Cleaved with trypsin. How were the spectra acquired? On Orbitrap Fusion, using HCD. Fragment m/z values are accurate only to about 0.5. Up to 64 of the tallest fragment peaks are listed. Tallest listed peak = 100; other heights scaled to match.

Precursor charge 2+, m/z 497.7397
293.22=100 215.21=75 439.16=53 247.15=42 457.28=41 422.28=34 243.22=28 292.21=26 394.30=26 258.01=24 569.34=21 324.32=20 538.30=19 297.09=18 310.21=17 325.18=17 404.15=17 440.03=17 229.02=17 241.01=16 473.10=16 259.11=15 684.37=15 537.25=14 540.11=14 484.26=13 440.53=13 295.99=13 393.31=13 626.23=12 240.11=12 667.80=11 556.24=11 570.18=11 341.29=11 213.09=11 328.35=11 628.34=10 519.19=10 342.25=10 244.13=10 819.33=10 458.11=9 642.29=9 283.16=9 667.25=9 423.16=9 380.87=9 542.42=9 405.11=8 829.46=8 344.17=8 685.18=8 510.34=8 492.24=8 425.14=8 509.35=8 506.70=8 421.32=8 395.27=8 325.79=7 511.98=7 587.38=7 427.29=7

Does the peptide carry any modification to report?
None to report.

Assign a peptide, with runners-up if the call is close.
ELVDVEQY (prob. 0.98)

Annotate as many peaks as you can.
a2 215.21, b2 243.22, y2-H2O 292.21, y2 310.21, b3-H2O 324.32, b3 342.25, y3 439.16, y3 isotope 440.03, b4 457.28, b4 isotope 458.11, y4 538.30

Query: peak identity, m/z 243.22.
The m/z 243.22 peak is b2, meaning the first 2 residues (EL), charge 1+.

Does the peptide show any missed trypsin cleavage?
Missed cleavages: none.

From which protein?
Carbamoyl phosphate synthase arginine-specific large chain, chloroplastic (CARB, Q42601), residues 559 to 566 (not unique: other genes encoding it, 3).

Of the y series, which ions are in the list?
y2, y3 and y4.